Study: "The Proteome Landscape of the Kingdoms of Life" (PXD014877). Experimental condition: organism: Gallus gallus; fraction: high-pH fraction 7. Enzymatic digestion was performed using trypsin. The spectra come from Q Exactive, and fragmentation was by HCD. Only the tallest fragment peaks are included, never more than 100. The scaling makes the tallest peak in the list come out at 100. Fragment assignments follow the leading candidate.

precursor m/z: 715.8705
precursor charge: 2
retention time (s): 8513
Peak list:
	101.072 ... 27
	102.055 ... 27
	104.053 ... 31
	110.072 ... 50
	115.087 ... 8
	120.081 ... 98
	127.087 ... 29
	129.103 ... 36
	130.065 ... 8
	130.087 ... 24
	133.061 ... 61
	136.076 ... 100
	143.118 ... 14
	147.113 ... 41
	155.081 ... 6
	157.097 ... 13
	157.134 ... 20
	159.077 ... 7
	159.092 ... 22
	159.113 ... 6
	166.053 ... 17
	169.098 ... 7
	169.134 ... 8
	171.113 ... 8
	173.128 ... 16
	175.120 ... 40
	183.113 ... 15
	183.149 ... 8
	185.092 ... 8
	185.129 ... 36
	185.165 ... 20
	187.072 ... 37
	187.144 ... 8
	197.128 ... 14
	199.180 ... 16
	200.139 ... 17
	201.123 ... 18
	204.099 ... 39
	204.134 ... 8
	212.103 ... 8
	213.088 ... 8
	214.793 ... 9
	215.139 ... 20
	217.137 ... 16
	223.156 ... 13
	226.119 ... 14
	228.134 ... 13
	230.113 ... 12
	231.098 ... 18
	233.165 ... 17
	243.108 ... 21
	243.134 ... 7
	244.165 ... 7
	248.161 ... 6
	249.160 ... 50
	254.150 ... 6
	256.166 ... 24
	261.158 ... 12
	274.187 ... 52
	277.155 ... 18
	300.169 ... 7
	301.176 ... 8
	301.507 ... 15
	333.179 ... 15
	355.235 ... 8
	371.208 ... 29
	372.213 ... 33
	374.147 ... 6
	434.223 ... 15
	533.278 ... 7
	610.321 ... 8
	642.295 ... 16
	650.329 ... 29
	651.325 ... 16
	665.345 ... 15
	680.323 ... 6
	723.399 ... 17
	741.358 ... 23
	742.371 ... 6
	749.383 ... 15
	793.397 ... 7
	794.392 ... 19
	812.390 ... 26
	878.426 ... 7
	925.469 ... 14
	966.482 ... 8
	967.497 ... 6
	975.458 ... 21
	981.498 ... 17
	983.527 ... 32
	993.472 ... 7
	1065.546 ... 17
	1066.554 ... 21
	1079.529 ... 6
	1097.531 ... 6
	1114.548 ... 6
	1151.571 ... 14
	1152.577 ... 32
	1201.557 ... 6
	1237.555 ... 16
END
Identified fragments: 133.06 y1 | 204.10 y2 | 185.13 b2 | 256.17 b3 | 355.24 b4 | 983.53 b10 | 187.07 y2-NH3 | 723.40 b8-H2O | 1097.53 b11-NH3 | 157.13 a2 | 101.07 immonium Q | 104.05 immonium M
Peptide matches:
1. LAAVDATVNQMLAN (confidence 0.99)
PTMs: none | Molecular formula: C60H103N17O21S | Share of listed intensity explained: 18% | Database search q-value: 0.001 | Order taken from the database: L1-A2, D5-Q10, M11-L12